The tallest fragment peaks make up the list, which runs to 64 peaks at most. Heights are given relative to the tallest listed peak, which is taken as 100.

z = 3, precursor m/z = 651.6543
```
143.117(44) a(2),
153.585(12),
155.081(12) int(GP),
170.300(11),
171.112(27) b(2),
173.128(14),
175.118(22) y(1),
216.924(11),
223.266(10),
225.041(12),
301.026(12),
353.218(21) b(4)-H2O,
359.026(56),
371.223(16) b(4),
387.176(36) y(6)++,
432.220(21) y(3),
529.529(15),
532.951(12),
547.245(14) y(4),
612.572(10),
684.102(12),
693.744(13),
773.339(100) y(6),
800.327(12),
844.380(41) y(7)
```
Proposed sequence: AVVTVADEGPGIAPEDQER
Confidence in the match: 90%
PTMs: none
Elemental formula: C82H133N23O32
Monoisotopic mass: 1951.9487 Da
Intensity explained: 63%
Bonds covered: 7 of 18
Source protein: histidine kinase (NITMOv2_1112, A0A0K2G9B4)
Protein positions: 702-720
Stretches of unproven order: A1-V2, V3-T4, V5-I12, P14-E15, Q17-E18

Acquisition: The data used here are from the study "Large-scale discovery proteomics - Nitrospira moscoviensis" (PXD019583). Taxonomy: Nitrospira moscoviensis. Experimental condition: run type: fraction series; strain: M-1; genome: NZ_CP011801.1; material: cells; medium: NOB mineral salts medium with nitrite; setting: membrane bioreactor, steady state; extract: soluble protein fraction, high pH reversed-phase fractionated; fraction: high pH fraction 1. The enzyme used for digestion was trypsin. Measurements were performed with Q Exactive as the instrument.